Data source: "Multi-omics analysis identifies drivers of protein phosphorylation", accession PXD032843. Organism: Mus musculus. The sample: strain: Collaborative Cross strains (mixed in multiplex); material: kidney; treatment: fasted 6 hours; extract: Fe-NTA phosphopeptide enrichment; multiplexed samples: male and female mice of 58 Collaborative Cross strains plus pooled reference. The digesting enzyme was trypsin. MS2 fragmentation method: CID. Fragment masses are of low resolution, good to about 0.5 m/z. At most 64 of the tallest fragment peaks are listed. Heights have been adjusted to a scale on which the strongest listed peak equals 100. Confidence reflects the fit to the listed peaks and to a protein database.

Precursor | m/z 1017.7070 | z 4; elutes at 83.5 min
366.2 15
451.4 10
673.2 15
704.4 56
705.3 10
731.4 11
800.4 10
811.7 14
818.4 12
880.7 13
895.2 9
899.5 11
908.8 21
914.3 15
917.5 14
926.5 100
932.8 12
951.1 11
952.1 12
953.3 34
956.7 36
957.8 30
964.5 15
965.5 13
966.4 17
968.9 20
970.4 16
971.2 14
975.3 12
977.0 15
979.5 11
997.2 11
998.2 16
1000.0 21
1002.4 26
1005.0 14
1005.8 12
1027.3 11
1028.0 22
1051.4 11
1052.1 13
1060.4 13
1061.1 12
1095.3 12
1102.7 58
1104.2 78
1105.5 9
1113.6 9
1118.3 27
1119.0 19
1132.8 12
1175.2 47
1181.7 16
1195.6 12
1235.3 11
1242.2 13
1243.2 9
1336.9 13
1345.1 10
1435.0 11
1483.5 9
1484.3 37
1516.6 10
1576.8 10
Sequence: (+304.21)-IALESVGQPEEQM(+15.99)ESGNC(+57.02)SGGDDDWTHLSS(+79.97)K(+304.21) (tentative, 45%) / (+304.21)-IALESVGQPEEQM(+15.99)ESGNC(+57.02)SGGDDDWTHLS(+79.97)SK(+304.21) (speculative, 30%) / (+304.21)-IALESVGQPEEQM(+15.99)ESGNC(+57.02)S(+79.97)GGDDDWTHLSSK(+304.21) (speculative, 10%) / none of these (speculative, 15%)
The peaks do not settle the modification site.
From protein: Sequestosome-1 (Sqstm1, Q64337)
Protein positions: 316-346
Fragment assignments (top candidate):
y17^2+	1104.2
b8	1102.7
b19-H2O^2+	1175.2
b9-H2O	1181.7
y21^3+	914.3
b6	917.5
y16^2+ or b17^2+	1060.4
y19^2+	1242.2
y4 or b5	818.4
b15^2+ or y14^2+	975.3
y22^2+ or y23-H3PO4^2+	1435.0
b6-H2O	899.5
b4	731.4
y4-H2O or b5-H2O	800.4
y1	451.4
y23^2+	1483.5